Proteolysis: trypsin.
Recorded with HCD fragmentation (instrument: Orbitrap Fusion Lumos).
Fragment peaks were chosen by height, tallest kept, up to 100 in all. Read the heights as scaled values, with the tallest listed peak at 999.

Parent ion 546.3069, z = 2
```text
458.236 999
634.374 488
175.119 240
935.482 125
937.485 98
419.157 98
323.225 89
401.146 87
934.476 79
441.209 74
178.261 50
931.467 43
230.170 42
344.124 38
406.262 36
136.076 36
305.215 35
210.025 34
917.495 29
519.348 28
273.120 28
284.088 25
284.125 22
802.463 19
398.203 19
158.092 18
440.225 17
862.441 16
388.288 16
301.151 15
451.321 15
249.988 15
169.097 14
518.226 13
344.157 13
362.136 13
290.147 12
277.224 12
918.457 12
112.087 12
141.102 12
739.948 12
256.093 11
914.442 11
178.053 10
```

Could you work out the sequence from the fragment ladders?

Precursor neutral mass is 1090.599 Da (m/z 546.3069, charge state 2+).

The y ions, taken from the C-terminus, build up from water plus a proton (19.018):
y1 175.119: +156.101 = R
y2 290.147: +115.028 = D
y4 458.236: +168.089 = a mass that would fit A + P
From: last y ion; to: whole peptide (MH+); difference: 633.37 = residues left unassigned

Here is the b series, read from the N-terminus and starting from a proton (1.007):
b1 406.262: +405.255 = T with the terminal +304.21
b2 519.348: +113.086 = L/I
b3 634.374: +115.026 = D
b5 802.463: +168.089 = a mass that would fit A + P
b6 917.495: +115.032 = D
MH+ - H2O - last b ion: 156.10 = R

Partial sequence: (+304.21)-TLD[168.089 Da]DR. I and L are not distinguished.

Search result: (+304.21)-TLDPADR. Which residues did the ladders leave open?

- PA: calculated 168.090, observed 168.089
Calculated mass 1090.594 Da; observed 1090.599 Da.

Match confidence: 99%
Peak annotations: 112.087 [imm R-NH3] | 141.102 [internal-PA-CO] | 158.092 [y1-NH3] | 169.097 [internal-PA] | 175.119 [y1] | 273.120 [y2-NH3] | 284.125 [internal-DPA] | 290.147 [y2] | 305.215 [intact tag] | 344.157 [y3-NH3] | 406.262 [b1] | 440.225 [y4-H2O] | 441.209 [y4-NH3] | 458.236 [y4] | 519.348 [b2] | 634.374 [b3] | 802.463 [b5] | 917.495 [b6]